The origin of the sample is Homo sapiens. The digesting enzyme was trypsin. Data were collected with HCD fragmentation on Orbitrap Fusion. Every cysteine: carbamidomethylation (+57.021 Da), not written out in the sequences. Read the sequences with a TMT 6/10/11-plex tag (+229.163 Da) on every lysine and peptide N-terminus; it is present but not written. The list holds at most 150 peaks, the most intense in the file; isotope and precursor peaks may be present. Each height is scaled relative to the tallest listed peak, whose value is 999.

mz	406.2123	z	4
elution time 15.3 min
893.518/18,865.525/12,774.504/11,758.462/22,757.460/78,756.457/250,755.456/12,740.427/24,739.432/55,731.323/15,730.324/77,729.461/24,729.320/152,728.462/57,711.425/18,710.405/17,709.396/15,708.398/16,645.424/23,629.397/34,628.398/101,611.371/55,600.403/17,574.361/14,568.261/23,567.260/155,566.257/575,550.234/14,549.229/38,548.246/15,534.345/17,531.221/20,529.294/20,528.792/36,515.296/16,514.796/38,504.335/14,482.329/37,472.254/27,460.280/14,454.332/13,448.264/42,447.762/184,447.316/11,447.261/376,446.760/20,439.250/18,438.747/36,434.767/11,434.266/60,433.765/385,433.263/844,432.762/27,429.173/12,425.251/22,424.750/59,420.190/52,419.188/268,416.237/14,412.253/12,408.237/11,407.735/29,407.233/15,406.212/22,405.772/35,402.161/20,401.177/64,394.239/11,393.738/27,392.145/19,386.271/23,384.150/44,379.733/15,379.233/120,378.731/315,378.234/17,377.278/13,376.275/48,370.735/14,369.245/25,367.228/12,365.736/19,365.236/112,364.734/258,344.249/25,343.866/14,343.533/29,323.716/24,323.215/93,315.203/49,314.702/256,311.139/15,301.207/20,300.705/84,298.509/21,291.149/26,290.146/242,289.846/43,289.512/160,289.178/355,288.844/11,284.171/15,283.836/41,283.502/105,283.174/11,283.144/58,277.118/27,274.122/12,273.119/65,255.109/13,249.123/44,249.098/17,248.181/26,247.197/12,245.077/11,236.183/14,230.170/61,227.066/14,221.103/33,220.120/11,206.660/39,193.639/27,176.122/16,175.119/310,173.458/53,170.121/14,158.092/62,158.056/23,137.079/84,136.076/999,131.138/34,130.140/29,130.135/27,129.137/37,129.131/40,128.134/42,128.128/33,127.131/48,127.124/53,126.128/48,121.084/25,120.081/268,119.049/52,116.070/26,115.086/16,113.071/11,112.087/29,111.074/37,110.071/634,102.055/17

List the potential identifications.
1. RIEQHYFEDR (prob. 0.99)

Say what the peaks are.
136.076 imm Y, 110.071 imm H, 566.257 y4, 447.261 b5^2, 378.731 b4^2, 175.119 y1, 120.081 imm F, 419.188 y3, 314.702 b3^2, 756.457 b4, 290.146 y2, 447.762 b5^2 M+1, 567.260 y4 M+1, 729.320 y5, 379.233 b4^2 M+1, 628.398 b3, 137.079 imm Y M+1, 757.460 b4 M+1, 730.324 y5 M+1, 273.119 y2-17, 401.177 y3-18, 158.092 y1-17, 230.170 tag ion, 283.144 int. YF-28, 728.462 a4, 739.432 b4-17, 611.371 b3-17, 127.124 tag reporter, 420.190 y3 M+1, 315.203 b3^2 M+1, 126.128 tag reporter, 127.131 tag reporter, 249.123 int. FE-28, 128.134 tag reporter, 448.264 b5^2 M+2, 129.131 tag reporter, 549.229 y4-17, 111.074 imm H M+1, 129.137 tag reporter, 482.329 b2-17, 528.792 b6^2, 438.747 b5-17^2, 131.138 tag reporter, 629.397 b3 M+1, 128.128 tag reporter, 130.140 tag reporter, 112.087 imm R-17, 193.639 b1^2, 277.118 int. FE, 130.135 tag reporter, 291.149 y2 M+1, 121.084 imm F M+1, 729.461 a4 M+1, 386.271 b1, 568.261 y4 M+2, 758.462 b4 M+2, 406.212 p^4, 298.509 b5^3, 529.294 b6^2 M+1, 402.161 y3-17, 392.145 int. FED, 439.250 b5-17^2 M+1, 893.518 b5, 102.055 imm E, 600.403 a3, 176.122 y1 M+1, 731.323 y5 M+2, 548.246 y4-18, 379.733 b4^2 M+2, 311.139 int. YF, 550.234 y4-17 M+1, 227.066 int. ED-18, 865.525 a5, 274.122 y2-17 M+1, 245.077 int. ED

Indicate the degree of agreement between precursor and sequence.
The calculated m/z equals 406.2126; accordingly, the error equals -0.6 ppm.

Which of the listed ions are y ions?
y1, y2, y3, y4 and y5.

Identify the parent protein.
Metaxin-2 (MTX2, O75431), residues 248 to 257.